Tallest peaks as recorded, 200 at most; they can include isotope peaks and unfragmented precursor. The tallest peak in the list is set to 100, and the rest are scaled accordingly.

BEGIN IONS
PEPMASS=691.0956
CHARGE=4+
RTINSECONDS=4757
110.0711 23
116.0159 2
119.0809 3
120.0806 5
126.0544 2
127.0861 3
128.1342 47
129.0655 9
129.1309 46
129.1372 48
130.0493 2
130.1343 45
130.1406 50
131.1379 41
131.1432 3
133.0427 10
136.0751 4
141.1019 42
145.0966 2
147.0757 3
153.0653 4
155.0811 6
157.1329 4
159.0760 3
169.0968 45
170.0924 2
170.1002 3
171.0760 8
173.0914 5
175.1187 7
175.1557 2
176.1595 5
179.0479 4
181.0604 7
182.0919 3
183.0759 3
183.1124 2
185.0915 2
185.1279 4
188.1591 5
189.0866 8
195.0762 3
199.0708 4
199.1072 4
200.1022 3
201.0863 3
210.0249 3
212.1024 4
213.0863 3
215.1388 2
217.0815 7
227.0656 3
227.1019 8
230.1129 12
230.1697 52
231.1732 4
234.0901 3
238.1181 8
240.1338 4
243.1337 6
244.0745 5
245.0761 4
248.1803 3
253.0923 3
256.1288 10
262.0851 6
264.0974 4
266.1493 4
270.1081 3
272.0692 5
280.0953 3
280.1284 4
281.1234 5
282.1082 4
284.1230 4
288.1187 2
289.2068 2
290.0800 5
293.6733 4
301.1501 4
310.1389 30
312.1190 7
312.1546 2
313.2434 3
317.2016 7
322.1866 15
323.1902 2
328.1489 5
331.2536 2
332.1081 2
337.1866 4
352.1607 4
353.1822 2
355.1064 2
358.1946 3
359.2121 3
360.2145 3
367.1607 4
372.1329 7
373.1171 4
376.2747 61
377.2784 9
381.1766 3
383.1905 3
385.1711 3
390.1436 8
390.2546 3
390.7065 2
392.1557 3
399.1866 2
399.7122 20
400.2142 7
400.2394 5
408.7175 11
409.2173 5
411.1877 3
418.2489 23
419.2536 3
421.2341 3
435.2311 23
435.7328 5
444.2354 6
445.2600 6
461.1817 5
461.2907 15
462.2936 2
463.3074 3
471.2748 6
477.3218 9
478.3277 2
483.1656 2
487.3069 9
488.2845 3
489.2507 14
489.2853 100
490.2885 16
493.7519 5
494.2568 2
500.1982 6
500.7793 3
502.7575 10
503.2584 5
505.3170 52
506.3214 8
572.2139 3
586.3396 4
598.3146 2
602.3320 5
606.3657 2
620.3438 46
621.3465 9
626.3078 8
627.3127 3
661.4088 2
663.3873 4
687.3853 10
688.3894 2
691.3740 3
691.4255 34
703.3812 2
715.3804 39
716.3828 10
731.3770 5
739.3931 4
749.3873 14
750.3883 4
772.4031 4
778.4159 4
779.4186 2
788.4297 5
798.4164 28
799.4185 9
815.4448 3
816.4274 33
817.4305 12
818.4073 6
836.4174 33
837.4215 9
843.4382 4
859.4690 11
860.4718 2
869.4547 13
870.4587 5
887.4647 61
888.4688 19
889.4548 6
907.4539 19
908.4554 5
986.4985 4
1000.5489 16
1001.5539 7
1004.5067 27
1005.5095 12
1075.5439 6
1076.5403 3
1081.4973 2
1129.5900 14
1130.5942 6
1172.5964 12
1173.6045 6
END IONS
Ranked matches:
#1 [TMT6plex]-STAPETAIEC[Carbamidomethyl]TQAPAPASEDEK[TMT6plex] (0.99)
Mods: a TMT 6/10/11-plex tag on the N-terminus, carbamidomethylation on C10 and a TMT 6/10/11-plex tag on K22
Elemental formula: C110[13C]8H191N27[15N]2O44S
Matched intensity: 78%
Cleavages seen: 18 of 21
From protein: Chromodomain-helicase-DNA-binding protein 4 (CHD4, Q14839)
Protein positions: 1585-1606
Protein's organism: Homo sapiens
Measured neutral mass: 2760.353 Da
Fragment assignments:
mz,ion
128.1342,reporter
129.1309,reporter
129.1372,reporter
130.1343,reporter
130.1406,reporter
131.1379,reporter
131.1432,reporter
133.0427,imm C(cam)
141.1019,internal AP-CO
145.0966,internal TA-CO
155.0811,internal TA-H2O
157.1329,internal AI-CO
159.0760,internal AS
169.0968,internal AP
170.1002,internal AP+i
173.0914,internal TA
185.1279,internal AI
189.0866,internal SE-CO
199.0708,internal SE-H2O
199.1072,internal PE-CO
200.1022,internal QA
212.1024,internal TQ-H2O
215.1388,internal IE-CO
217.0815,internal SE
227.0656,internal ED-H2O
227.1019,internal PE
230.1129,internal TQ
230.1697,intact tag
231.1732,intact tag+i
234.0901,internal C[Carbamidomethyl]T-CO
238.1181,internal PAS-H2O
240.1338,internal APA
243.1337,internal IE
244.0745,internal C[Carbamidomethyl]T-H2O
245.0761,internal ED
256.1288,internal PAS
262.0851,internal C[Carbamidomethyl]T
266.1493,internal PAP
270.1081,internal ASE-H2O
272.0692,internal EC[Carbamidomethyl]-H2O
288.1187,internal ASE
289.2068,a1
290.0800,internal EC[Carbamidomethyl]
301.1501,internal TQA
310.1389,internal PET-H2O
317.2016,b1
328.1489,internal PET
332.1081,internal SED
337.1866,internal APAP
372.1329,internal C[Carbamidomethyl]TQ-H2O
376.2747,y1
377.2784,y1+i
385.1711,internal PASE
390.1436,internal C[Carbamidomethyl]TQ
390.2546,a2
399.1866,internal TAPE
400.2394,b2-H2O
418.2489,b2
419.2536,b2+i
461.1817,internal C[Carbamidomethyl]TQA
461.2907,a3
462.2936,a3+i
471.2748,b3-H2O
487.3069,y2-H2O
489.2853,b3
490.2885,b3+i
493.7519,y7-H2O(2+)
494.2568,y7-H2O(2+)+i
500.1982,internal PASED
502.7575,y7(2+)
503.2584,y7(2+)+i
505.3170,y2
506.3214,y2+i
586.3396,b4
602.3320,y3-H2O
620.3438,y3
621.3465,y3+i
687.3853,a5
688.3894,a5+i
715.3804,b5
716.3828,b5+i
731.3770,y4-H2O
749.3873,y4
750.3883,y4+i
788.4297,a6
798.4164,b6-H2O
799.4185,b6-H2O+i
816.4274,b6
817.4305,b6+i
818.4073,y5-H2O
836.4174,y5
837.4215,y5+i
859.4690,a7
860.4718,a7+i
869.4547,b7-H2O
870.4587,b7-H2O+i
887.4647,b7
888.4688,b7+i
907.4539,y6
908.4554,y6+i
986.4985,y7-H2O
1000.5489,b8
1001.5539,b8+i
1004.5067,y7
1005.5095,y7+i
1075.5439,y8
1076.5403,y8+i
1129.5900,b9
1130.5942,b9+i
1172.5964,y9
1173.6045,y9+i

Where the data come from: Organism: Homo sapiens. The sample: strain: KKU-213; material: biliary tract cancer cells; extract: whole proteome. Proteolysis was carried out with trypsin. The experiment used Q Exactive as its mass spectrometer.